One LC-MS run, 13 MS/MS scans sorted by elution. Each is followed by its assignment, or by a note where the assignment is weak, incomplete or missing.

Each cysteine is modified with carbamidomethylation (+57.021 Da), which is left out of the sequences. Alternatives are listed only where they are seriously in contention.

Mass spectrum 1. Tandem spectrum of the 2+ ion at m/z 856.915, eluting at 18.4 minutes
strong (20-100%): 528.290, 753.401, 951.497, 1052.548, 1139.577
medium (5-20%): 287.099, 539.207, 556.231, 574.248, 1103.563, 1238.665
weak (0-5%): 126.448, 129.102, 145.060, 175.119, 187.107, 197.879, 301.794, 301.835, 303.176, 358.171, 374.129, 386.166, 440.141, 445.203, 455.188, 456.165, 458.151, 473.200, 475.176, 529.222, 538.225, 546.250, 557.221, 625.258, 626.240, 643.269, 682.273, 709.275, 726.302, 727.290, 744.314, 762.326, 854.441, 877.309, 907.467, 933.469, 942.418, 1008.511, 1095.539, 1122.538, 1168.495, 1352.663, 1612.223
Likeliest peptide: TSN(deam)GNVSTPTPQPQQR (prob. 0.90)
Elemental formula: C69H113N23O28; Calculated monoisotopic mass: 1711.8125 Da
Peak identities: y1+ 175.119 | y2+ 303.176 | y4+ 528.290 | y6+ 753.401 | y7+ 854.441 | y8+ 951.497 | y9+ 1052.548 | y10+ 1139.577 | y11+ 1238.665 | b5+ 475.176 | b6+ 574.248 | b8+ 762.326 | y10-NH3+ 1122.538 | b5-NH3+ 458.151 | b6-H2O+ 556.231 | b6-NH3+ 557.221 | b7-H2O+ 643.269 | b8-H2O+ 744.314 | b10-H2O+ 942.418 | b12-NH3+ 1168.495 | a6+ 546.250 | int VS 187.107 | int N(deam)GN 287.099 | int GNVS 358.171 | int SN(deam)GN 374.129 | int N(deam)GNV 386.166

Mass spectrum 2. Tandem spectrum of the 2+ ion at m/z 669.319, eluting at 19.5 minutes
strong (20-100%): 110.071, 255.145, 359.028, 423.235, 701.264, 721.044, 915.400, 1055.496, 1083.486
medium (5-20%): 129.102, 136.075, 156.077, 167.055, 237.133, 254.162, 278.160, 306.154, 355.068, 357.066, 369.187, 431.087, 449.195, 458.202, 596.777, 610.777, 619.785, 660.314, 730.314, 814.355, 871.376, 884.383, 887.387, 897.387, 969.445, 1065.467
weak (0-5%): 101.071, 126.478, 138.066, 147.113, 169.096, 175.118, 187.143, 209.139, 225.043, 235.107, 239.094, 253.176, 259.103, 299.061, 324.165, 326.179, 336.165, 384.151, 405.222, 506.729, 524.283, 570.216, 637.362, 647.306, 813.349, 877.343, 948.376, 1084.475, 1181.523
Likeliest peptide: RPDCGDITPAHV (prob. 0.99)
Elemental formula: C55H88N18O19S; Calculated monoisotopic mass: 1336.6194 Da
Peak identities: y2+ 255.145 | y3+ 326.179 | y4+ 423.235 | y5+ 524.283 | y6+ 637.362 | y9+ 969.445 | y10+ 1084.475 | y11+ 1181.523 | b2+ 254.162 | b3+ 369.187 | b6+ 701.264 | b7+ 814.355 | b8+ 915.400 | b8++ 458.202 | b9++ 506.729 | b10+ 1083.486 | b11++ 610.777 | y4-H2O+ 405.222 | b2-NH3+ 237.133 | b8-H2O+ 897.387 | b8-H2O++ 449.195 | b10-H2O+ 1065.467 | a10+ 1055.496 | precursor-H2O++ 660.314 | int PA 169.096 | int PAH 306.154 | H immonium 110.071

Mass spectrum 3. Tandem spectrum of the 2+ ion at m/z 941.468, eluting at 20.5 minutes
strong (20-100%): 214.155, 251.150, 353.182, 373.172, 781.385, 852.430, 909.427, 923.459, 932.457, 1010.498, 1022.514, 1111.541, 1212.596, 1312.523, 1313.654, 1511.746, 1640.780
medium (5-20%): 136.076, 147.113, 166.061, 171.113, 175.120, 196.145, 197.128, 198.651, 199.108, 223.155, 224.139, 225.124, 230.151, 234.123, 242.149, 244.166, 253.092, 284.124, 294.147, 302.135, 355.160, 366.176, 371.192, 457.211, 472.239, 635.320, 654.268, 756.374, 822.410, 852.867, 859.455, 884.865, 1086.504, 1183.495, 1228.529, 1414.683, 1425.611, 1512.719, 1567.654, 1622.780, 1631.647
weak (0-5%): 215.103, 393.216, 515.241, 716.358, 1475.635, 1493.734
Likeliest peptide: QIEPTTTTTSTSTSTTPK (prob. 0.99)
Elemental formula: C77H132N20O34; Calculated monoisotopic mass: 1880.9215 Da
Peak identities: y1+ 147.113 | y2+ 244.166 | y8+ 822.410 | y10+ 1010.498 | y11+ 1111.541 | y12+ 1212.596 | y13+ 1313.654 | y14+ 1414.683 | y15+ 1511.746 | y15++ 756.374 | y16+ 1640.780 | b2+ 242.149 | b3+ 371.192 | y15-H2O+ 1493.734 | y16-H2O+ 1622.780 | b2-H2O+ 224.139 | b2-NH3+ 225.124 | b3-H2O+ 353.182 | a2+ 214.155 | precursor-H2O++ 932.457 | int PT-CO 171.113 | int PT 199.108

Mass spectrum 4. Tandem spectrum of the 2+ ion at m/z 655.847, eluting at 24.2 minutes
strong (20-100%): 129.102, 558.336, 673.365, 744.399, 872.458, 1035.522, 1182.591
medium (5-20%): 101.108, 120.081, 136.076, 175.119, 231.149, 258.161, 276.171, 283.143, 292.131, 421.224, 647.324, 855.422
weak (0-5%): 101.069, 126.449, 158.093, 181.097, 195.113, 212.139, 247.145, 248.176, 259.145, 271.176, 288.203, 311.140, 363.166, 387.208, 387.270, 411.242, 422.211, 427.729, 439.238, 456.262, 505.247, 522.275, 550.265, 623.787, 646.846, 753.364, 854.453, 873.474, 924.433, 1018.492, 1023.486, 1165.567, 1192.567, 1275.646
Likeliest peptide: KFYQADGNVLR (prob. 0.99)
Elemental formula: C59H91N17O17; Calculated monoisotopic mass: 1309.6779 Da
Peak identities: y1+ 175.119 | y2+ 288.203 | y3+ 387.270 | y5+ 558.336 | y6+ 673.365 | y7+ 744.399 | y8+ 872.458 | y9+ 1035.522 | y10+ 1182.591 | b2+ 276.171 | b3+ 439.238 | b6+ 753.364 | b9+ 1023.486 | y1-NH3+ 158.093 | y2-NH3+ 271.176 | y8-H2O+ 854.453 | y8-H2O++ 427.729 | y9-NH3+ 1018.492 | y10-NH3+ 1165.567 | b2-H2O+ 258.161 | b2-NH3+ 259.145 | b3-H2O+ 421.224 | b3-NH3+ 422.211 | b4-NH3+ 550.265 | a1+ 101.108 | a2+ 248.176 | a3+ 411.242 | precursor-H2O++ 646.846 | int FY-CO 283.143 | int YQ 292.131 | int FY 311.140 | int YQA 363.166 | F immonium 120.081 | Y immonium 136.076

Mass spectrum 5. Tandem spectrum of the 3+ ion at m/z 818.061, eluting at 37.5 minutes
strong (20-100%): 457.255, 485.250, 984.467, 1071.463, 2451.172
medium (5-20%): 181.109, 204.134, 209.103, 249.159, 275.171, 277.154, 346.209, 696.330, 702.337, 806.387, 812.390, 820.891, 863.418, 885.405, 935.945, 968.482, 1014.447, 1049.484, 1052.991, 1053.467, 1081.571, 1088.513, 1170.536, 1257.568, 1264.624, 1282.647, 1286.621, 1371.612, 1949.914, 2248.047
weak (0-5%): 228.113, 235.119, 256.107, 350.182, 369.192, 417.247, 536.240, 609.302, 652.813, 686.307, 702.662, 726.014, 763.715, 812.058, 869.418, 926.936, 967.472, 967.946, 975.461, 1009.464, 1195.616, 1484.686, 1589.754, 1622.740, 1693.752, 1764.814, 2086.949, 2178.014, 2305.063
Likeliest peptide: YLAHPTEGVLNSVGEGSSNTAAAGK plus a sodium ion in place of a proton (+21.982 Da), site not determined (prob. 0.90)
Peak identities: y2+ 204.134 | y3+ 275.171 | y4+ 346.209 | y5+ 417.247 | y9+ 806.387 | y10+ 863.418 | y11+ 1014.447 | y12+ 1071.463 | y12++ 536.240 | y13+ 1170.536 | y14+ 1257.568 | y15+ 1371.612 | y15++ 686.307 | y16+ 1484.686 | y18++ 820.891 | y19++ 885.405 | y20++ 935.945 | y21++ 984.467 | y22++ 1052.991 | y23++ 1088.513 | y23+++ 726.014 | b2+ 277.154 | b4+ 485.250 | b7+ 812.390 | b8+ 869.418 | b9+ 968.482 | b10+ 1081.571 | b11+ 1195.616 | b12+ 1282.647 | b15+ 1589.754 | b19++ 967.946 | b22+ 2178.014 | y8-NH3+ 702.337 | y12-H2O+ 1053.467 | y20-H2O++ 926.936 | y21-H2O+ 1949.914 | y21-H2O++ 975.461 | y22-H2O+ 2086.949 | b12-H2O+ 1264.624 | b20-H2O++ 1009.464 | a2+ 249.159 | a4+ 457.255 | precursor-H2O+++ 812.058 | int AH-CO 181.109 | int AH 209.103 | int HP 235.119

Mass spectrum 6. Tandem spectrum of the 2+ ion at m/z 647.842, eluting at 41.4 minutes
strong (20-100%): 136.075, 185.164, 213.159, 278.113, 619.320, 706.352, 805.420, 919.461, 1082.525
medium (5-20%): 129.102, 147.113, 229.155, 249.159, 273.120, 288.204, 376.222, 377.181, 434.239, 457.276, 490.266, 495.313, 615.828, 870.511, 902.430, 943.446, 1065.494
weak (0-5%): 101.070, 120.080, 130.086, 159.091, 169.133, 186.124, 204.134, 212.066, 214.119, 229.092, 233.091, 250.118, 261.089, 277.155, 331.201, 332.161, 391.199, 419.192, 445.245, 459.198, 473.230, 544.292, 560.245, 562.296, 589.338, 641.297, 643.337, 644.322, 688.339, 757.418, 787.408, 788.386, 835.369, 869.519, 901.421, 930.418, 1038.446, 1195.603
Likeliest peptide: VIYNVSGQWTK (prob. 0.99)
Elemental formula: C60H91N15O17; Calculated monoisotopic mass: 1293.6717 Da
Peak identities: y1+ 147.113 | y3+ 434.239 | y4+ 562.296 | y5+ 619.320 | y6+ 706.352 | y7+ 805.420 | y8+ 919.461 | y9+ 1082.525 | y10+ 1195.603 | b2+ 213.159 | b3+ 376.222 | b4+ 490.266 | b5+ 589.338 | y1-H2O+ 129.102 | y1-NH3+ 130.086 | y4-H2O+ 544.292 | y6-H2O+ 688.339 | y7-H2O+ 787.408 | y7-NH3+ 788.386 | y8-NH3+ 902.430 | y9-NH3+ 1065.494 | a2+ 185.164 | int NV-CO 186.124 | int NV 214.119 | int IY-CO 249.159 | int YN-CO 250.118 | int SGQ 273.120 | int IY 277.155 | int YN 278.113 | int YNV 377.181 | int IYN 391.199 | int SGQW 459.198 | Q immonium 101.070 | Y immonium 136.075 | W immonium 159.091

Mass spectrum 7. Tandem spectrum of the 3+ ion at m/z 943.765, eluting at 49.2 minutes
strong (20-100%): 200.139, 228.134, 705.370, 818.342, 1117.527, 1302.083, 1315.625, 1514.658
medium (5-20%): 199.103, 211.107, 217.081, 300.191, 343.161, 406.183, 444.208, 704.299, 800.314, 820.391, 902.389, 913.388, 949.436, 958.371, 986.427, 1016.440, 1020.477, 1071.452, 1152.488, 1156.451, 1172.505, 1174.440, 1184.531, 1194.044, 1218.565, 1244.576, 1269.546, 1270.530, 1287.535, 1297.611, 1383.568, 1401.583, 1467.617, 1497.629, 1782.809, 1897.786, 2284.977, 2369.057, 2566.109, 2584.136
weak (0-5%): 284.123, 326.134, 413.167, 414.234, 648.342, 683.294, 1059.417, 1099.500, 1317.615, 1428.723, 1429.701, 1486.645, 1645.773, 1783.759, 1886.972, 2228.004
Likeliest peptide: NLDTGTTETDHSELPTPAEDGPHNPAL (prob. 0.99)
Elemental formula: C118H181N33O48; Calculated monoisotopic mass: 2828.2737 Da
Peak identities: y3+ 300.191 | y4+ 414.234 | y6+ 648.342 | y7+ 705.370 | y8+ 820.391 | y9+ 949.436 | y10+ 1020.477 | y11+ 1117.527 | y12+ 1218.565 | y13+ 1315.625 | y21+ 2228.004 | b2+ 228.134 | b3+ 343.161 | b4+ 444.208 | b13+ 1401.583 | b14+ 1514.658 | y13-H2O+ 1297.611 | y23-NH3+ 2369.057 | y23-H2O++ 1184.531 | y25-H2O+ 2584.136 | b2-NH3+ 211.107 | b3-NH3+ 326.134 | b13-H2O+ 1383.568 | b14-NH3+ 1497.629 | a2+ 200.139 | int DT 217.081 | int GPHN 406.183 | int PAED 413.167

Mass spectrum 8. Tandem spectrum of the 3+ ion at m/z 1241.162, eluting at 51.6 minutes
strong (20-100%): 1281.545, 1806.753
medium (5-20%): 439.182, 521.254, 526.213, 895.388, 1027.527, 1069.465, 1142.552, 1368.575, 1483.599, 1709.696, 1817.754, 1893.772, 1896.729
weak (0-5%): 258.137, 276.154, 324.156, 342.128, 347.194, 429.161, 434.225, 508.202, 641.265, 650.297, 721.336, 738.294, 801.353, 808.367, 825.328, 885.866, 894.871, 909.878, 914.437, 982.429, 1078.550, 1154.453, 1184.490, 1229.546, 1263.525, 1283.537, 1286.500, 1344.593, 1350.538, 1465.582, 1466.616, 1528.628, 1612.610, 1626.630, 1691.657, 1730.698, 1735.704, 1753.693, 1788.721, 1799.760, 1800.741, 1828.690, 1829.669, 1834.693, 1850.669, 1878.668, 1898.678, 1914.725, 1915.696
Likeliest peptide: SGGM(ox)TTLHLLDSDS(ph)DSDSPPEDSPDSSSSAESSAEK (prob. 0.65); else SGGM(ox)TTLHLLDS(ph)DSDSDSPPEDSPDSSSSAESSAEK (prob. 0.20); else SGGM(ox)TTLHLLDSDSDS(ph)DSPPEDSPDSSSSAESSAEK (prob. 0.10)
The site of the modification is ambiguous.
Peak identities for the leading candidate: y2+ 276.154 | y3+ 347.194 | y4+ 434.225 | y5+ 521.254 | y6+ 650.297 | y7+ 721.336 | y8+ 808.367 | y9+ 895.388 | y10+ 982.429 | y11+ 1069.465 | y12+ 1184.490 | y13+ 1281.545 | y13++ 641.265 | y14+ 1368.575 | y15+ 1483.599 | y17+ 1709.696 | y18+ 1806.753 | y19+ 1893.772 | b8+ 801.353 | b9+ 914.437 | b10+ 1027.527 | b11+ 1142.552 | b13+ 1344.593 | b15+ 1626.630 | b17+ 1828.690 | b18+ 1915.696 | y13-H2O+ 1263.525 | y15-H2O+ 1465.582 | y18-H2O+ 1788.721 | y18-H2O++ 894.871 | b11-CH4SO+ 1078.550 | b17-H3PO4+ 1730.698 | int PPE 324.156 | int PED 342.128 | int PEDS 429.161 | int PPED 439.182 | int PPEDS 526.213

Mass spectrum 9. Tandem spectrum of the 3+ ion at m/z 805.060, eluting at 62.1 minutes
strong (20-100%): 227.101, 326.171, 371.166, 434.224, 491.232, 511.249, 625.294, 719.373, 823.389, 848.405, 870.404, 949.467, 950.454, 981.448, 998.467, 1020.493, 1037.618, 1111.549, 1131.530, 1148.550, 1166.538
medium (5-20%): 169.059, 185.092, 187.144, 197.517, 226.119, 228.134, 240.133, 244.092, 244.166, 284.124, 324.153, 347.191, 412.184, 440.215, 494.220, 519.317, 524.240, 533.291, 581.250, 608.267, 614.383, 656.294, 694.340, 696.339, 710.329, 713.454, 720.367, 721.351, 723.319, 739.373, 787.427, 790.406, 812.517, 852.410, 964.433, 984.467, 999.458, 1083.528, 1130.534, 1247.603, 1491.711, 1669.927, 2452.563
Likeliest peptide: ANPEVNANLNEVQATQ(deam)WVSAEK (prob. 0.99)
Elemental formula: C103H161N29O38; Calculated monoisotopic mass: 2412.1557 Da
Peak identities: y3+ 347.191 | y4+ 434.224 | y5+ 533.291 | y6+ 719.373 | y7+ 848.405 | y8+ 949.467 | y9+ 1020.493 | y10+ 1148.550 | y11+ 1247.603 | b4+ 412.184 | b5+ 511.249 | b6+ 625.294 | b7+ 696.339 | b11+ 1166.538 | y10-H2O+ 1130.534 | y10-NH3+ 1131.530 | b2-NH3+ 169.059 | b5-NH3+ 494.220 | b6-NH3+ 608.267 | int PE 227.101 | int NL 228.134 | int NE 244.092 | int PEV 326.171 | int NPEV 440.215

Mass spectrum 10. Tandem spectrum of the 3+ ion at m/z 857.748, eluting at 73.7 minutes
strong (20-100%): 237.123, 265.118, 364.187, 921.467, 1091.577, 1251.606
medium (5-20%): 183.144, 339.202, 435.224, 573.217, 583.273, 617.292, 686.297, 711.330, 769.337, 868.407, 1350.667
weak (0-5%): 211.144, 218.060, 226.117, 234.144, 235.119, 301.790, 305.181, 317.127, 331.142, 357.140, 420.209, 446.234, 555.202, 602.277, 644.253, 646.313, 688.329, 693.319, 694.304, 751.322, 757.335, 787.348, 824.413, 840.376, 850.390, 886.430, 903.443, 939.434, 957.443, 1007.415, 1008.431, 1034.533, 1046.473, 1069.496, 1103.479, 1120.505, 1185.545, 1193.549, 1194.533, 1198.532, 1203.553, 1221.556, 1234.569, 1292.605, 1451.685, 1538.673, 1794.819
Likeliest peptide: TYVAPSGDTDLTVCGLPIQYDASK (prob. 0.99)
Elemental formula: C112H175N27O40S; Calculated monoisotopic mass: 2570.2210 Da
Peak identities: y2+ 234.144 | y3+ 305.181 | y4+ 420.209 | y5+ 583.273 | y6+ 711.330 | y7+ 824.413 | y8+ 921.467 | y10+ 1091.577 | y11+ 1251.606 | y12+ 1350.667 | b2+ 265.118 | b3+ 364.187 | b4+ 435.224 | b11+ 1120.505 | b12+ 1221.556 | y6-H2O+ 693.319 | y6-NH3+ 694.304 | y11-NH3+ 1234.569 | y11-H2O++ 617.292 | b12-H2O+ 1203.553 | a2+ 237.123 | int LP 211.144 | int CG 218.060 | int VCG 317.127 | int CGL 331.142 | int PIQ 339.202 | int PSGD 357.140 | int PSGDTD 573.217 | int PIQYDA 688.329

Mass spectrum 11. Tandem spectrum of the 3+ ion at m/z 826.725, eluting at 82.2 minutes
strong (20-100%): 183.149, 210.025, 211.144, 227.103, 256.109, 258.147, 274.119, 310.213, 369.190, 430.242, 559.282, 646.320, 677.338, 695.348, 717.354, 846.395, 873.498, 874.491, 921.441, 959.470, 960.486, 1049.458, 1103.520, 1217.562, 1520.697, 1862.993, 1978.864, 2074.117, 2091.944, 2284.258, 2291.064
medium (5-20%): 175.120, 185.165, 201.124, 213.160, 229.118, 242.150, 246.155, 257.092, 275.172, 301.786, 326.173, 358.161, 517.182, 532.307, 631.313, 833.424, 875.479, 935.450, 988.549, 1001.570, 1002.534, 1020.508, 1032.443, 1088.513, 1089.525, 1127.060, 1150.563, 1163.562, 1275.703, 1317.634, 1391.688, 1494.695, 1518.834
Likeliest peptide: PAASWYTGNTLVEELEASEPSAR (prob. 0.90)
Elemental formula: C108H164N28O39; Calculated monoisotopic mass: 2477.1710 Da
Peak identities: y1+ 175.120 | y2+ 246.155 | y4+ 430.242 | y5+ 559.282 | y6+ 646.320 | y7+ 717.354 | y8+ 846.395 | y9+ 959.470 | y10+ 1088.513 | y11+ 1217.562 | b10+ 1049.458 | b10-NH3+ 1032.443 | int VEE 358.161 | y10+ isotope 1089.525

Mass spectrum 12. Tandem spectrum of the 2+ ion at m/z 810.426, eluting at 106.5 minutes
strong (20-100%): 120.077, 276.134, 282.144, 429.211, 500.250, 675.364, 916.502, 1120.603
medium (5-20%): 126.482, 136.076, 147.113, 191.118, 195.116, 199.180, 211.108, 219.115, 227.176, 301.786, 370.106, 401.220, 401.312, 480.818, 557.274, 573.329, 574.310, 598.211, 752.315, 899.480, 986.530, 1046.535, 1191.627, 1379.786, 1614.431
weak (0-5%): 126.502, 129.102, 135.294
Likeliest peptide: LN(-nh3)AFAGFQITNELAK (prob. 0.75)
Peak identities: y1+ 147.113 | y5+ 574.310 | y6+ 675.364 | y8+ 916.502 | y10+ 1120.603 | y11+ 1191.627 | b2+ 211.108 | b3+ 282.144 | b4+ 429.211 | b5+ 500.250 | b6+ 557.274 | b10+ 1046.535 | y1-H2O+ 129.102 | y8-NH3+ 899.480 | a4+ 401.220 | int FQ 276.134

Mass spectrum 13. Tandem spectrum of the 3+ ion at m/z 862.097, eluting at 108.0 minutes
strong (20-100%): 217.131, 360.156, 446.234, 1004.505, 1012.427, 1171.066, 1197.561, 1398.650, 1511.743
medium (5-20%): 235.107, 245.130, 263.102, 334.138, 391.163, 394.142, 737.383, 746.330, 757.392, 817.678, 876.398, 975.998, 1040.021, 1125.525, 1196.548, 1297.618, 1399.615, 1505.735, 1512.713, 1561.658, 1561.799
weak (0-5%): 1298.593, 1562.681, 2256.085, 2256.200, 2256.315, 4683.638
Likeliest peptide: LMDFAGPLEVLTTALHEANDPSSR (prob. 0.90)
Elemental formula: C112H178N30O38S; Calculated monoisotopic mass: 2583.2639 Da
Peak identities: y4+ 446.234 | y7+ 746.330 | y9+ 1012.427 | y10+ 1125.525 | y11+ 1196.548 | y12+ 1297.618 | y13+ 1398.650 | y14+ 1511.743 | b2+ 245.130 | b3+ 360.156 | a2+ 217.131 | int DF-CO 235.107 | int DF 263.102 | int DFA 334.138 | int MDF 394.142

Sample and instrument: The sample analysed here came from Sordaria macrospora. Digestion protease: trypsin.